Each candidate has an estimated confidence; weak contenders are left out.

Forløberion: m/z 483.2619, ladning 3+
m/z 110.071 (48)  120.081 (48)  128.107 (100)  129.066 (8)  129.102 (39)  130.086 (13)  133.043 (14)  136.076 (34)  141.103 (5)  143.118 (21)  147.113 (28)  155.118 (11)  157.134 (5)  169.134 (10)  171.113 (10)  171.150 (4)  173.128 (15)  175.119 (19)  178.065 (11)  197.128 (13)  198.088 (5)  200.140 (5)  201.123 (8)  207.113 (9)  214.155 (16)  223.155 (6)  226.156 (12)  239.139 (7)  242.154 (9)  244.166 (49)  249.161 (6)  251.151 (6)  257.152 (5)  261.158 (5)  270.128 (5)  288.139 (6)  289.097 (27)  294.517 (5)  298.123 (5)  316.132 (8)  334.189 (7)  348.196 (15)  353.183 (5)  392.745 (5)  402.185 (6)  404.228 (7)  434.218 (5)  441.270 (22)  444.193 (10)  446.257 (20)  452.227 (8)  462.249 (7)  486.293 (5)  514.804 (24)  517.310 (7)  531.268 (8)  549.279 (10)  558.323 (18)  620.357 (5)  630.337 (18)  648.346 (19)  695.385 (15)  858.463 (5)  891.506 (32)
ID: (ac)-LC(cam)QIPVHGASVPK (high, 90%)
Chemical formula: C64H106N18O18S
Monoisotopic mass: 1446.7653 Da
Precursor mass error: -1.0 ppm
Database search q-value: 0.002
Source protein: Latent-transforming growth factor beta-binding protein 1 (LTBP1, Q14766)
Organism: Homo sapiens
Order taken from the database: L1-C2, P5-V6, G8-V11
Fragment ions:
| m/z | ion |
|---|---|
| 110.071 | H immonium |
| 128.107 | a1+ |
| 129.066 | internal GA |
| 129.102 | y1-H2O+ |
| 130.086 | y1-NH3+ |
| 133.043 | C(cam) immonium |
| 147.113 | y1+ |
| 169.134 | internal PV-CO |
| 197.128 | internal PV |
| 226.156 | y2-H2O+ |
| 244.166 | y2+ |
| 288.139 | a2+ |
| 289.097 | internal C(cam)Q |
| 298.123 | b2-H2O+ |
| 316.132 | b2+ |
| 334.189 | internal PVH |
| 348.196 | y7++ |
| 444.193 | b3+ |
| 446.257 | y9++ |
| 462.249 | internal PVHGA |
| 549.279 | internal PVHGAS |
| 558.323 | y6+ |
| 695.385 | y7+ |
| 891.506 | y9+ |

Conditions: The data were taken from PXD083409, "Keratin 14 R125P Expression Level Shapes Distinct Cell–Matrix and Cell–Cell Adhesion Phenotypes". The specimen is from Homo sapiens. Sample details: material: integrin adhesion complexes from keratinocytes; time: 72 h culture; extract: DTBP-crosslinked integrin adhesion complex isolation, in-gel trypsin digestion. Peptides were generated by digestion with trypsin. For these measurements the instrument was Q Exactive HF.